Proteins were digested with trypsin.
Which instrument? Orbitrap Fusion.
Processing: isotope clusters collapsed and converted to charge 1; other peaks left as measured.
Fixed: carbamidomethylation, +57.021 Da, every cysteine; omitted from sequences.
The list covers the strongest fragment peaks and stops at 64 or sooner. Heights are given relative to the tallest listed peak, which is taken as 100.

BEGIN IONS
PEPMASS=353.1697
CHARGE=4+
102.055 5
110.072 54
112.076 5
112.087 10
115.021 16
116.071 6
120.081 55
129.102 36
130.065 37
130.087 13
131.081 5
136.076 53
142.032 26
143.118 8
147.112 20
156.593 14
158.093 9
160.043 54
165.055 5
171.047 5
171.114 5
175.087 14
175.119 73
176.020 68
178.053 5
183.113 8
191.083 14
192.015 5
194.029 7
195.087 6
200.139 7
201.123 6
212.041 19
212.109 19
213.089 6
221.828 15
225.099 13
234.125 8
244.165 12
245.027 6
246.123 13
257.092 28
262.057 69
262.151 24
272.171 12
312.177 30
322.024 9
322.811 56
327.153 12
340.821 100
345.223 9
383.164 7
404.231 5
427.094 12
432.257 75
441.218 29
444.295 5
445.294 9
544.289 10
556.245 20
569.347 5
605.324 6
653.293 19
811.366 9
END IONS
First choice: LNFSHGTPDEHR
Confidence: 0.99
Chemical formula: C60H88N20O20
Precursor error: +0.9 ppm
Intensity explained: 28%
Order taken from the database: L1-H5, G6-T7
Matched peaks: Imm-E at 102.055, Imm-H at 110.072, Imm-R-NH3 at 112.087, Imm-F at 120.081, y2²⁺ at 156.593, y1-NH3 at 158.093, y1 at 175.119, a2 at 200.139, y3-H2O²⁺ at 212.109, y2 at 312.177, y5²⁺ at 327.153, int SHGT at 383.164, y3 at 441.218, y4 at 556.245, y5 at 653.293, y7 at 811.366